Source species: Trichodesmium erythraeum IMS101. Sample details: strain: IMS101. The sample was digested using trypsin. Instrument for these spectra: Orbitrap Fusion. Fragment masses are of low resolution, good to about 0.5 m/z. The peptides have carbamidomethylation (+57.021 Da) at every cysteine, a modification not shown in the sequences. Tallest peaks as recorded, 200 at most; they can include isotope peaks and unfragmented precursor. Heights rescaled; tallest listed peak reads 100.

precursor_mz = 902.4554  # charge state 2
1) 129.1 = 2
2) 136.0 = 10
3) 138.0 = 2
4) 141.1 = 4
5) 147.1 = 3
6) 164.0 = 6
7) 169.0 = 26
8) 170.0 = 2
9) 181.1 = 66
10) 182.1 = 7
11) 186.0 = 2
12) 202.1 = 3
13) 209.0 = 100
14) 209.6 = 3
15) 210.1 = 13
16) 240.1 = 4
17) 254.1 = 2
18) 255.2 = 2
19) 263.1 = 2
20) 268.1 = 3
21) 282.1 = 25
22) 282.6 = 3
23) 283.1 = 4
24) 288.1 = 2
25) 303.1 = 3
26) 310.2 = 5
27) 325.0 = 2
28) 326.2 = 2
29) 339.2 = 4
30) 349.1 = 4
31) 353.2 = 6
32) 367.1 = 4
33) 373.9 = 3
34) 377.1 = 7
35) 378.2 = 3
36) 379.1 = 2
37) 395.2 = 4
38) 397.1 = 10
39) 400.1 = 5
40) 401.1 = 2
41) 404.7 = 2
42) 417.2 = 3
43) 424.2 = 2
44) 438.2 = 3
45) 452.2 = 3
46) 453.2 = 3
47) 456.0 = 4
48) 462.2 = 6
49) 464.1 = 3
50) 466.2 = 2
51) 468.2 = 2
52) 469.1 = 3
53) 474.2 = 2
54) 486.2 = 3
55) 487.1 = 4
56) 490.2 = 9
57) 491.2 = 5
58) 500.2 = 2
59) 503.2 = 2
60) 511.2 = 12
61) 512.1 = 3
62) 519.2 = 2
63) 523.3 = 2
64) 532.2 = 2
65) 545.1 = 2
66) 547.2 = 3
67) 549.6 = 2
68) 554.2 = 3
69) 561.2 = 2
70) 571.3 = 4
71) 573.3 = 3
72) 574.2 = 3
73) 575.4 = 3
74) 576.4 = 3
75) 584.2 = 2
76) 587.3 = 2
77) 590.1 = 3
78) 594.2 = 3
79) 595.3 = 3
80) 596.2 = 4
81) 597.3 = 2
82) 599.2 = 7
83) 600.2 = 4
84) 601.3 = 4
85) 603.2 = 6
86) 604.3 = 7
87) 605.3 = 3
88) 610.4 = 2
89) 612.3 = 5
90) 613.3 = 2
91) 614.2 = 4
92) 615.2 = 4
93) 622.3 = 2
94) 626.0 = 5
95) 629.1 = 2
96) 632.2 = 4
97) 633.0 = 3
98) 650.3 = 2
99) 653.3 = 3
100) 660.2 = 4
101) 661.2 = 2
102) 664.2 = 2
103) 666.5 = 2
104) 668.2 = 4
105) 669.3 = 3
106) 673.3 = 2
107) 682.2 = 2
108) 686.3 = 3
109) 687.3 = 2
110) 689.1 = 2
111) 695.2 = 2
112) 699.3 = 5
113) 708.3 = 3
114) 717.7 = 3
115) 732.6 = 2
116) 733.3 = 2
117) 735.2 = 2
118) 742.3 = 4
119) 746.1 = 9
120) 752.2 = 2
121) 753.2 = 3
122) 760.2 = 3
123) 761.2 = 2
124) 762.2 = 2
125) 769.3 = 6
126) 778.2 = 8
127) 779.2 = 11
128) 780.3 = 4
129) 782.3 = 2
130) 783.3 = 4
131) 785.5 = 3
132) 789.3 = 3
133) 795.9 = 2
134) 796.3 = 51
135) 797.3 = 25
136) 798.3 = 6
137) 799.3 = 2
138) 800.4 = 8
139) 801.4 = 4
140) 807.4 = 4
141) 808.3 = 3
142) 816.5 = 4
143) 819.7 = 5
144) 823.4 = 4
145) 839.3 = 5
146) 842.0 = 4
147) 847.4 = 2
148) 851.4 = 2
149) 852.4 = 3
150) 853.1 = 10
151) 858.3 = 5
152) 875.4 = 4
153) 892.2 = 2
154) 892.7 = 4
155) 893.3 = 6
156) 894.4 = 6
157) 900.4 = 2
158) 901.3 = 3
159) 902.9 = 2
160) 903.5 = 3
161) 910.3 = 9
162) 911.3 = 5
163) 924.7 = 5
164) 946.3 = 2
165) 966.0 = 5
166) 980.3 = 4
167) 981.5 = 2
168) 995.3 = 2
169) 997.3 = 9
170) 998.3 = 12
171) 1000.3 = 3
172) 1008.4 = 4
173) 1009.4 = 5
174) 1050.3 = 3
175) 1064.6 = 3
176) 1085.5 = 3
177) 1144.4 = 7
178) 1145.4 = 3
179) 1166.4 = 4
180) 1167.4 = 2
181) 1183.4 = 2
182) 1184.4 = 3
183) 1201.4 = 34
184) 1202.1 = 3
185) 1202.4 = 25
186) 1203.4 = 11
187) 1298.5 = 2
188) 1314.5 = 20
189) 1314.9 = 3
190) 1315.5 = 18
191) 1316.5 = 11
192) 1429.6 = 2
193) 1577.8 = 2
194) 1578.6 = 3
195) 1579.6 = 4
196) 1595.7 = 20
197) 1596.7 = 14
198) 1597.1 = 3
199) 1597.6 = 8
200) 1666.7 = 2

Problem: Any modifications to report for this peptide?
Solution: No reportable modification.

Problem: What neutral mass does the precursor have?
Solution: The expression (m/z − 1.00728) × 2 evaluates to 1802.896 Da.

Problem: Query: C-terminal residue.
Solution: Lysine (K).

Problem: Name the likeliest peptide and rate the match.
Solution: {"HAPAILGFSNPSTNSYK": "99%"}

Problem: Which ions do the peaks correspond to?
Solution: 147.1: y1, 310.2: y2, 397.1: y3, 511.2: y4, 612.3: y5, 699.3: y6, 796.3: y7, 910.3: y8, 997.3: y9, 1144.4: y10, 1201.4: y11, 1314.5: y12, 1595.7: y15, 1666.7: y16, 209.0: b2, 377.1: b4, 490.2: b5, 603.2: b6, 807.4: b8, 1008.4: b10, 129.1: y1-H2O, 594.2: y5-H2O, 682.2: y6-NH3, 778.2: y7-H2O, 779.2: y7-NH3, 1183.4: y11-H2O, 288.1: b3-H2O, 181.1: a2, 349.1: a4, 462.2: a5, 136.0: immonium Y, 378.2: b4 iso1, 512.1: y4 iso1, 613.3: y5 iso1, 780.3: y7-NH3 iso1, 797.3: y7 iso1, 911.3: y8 iso1, 1145.4: y10 iso1, 1596.7: y15 iso1

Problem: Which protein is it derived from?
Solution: Glutamine synthetase (Tery_3834, Q10XZ7), residues 307 to 323; the same sequence is also encoded elsewhere (other genes: 1).

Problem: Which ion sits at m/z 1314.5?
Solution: The m/z 1314.5 peak is y12, meaning the last 12 residues (LGFSNPSTNSYK), charge 1+.

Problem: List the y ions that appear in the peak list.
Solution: y1, y2, y3, y4, y5, y6, y7, y8, y9, y10, y11, y12, y15 and y16.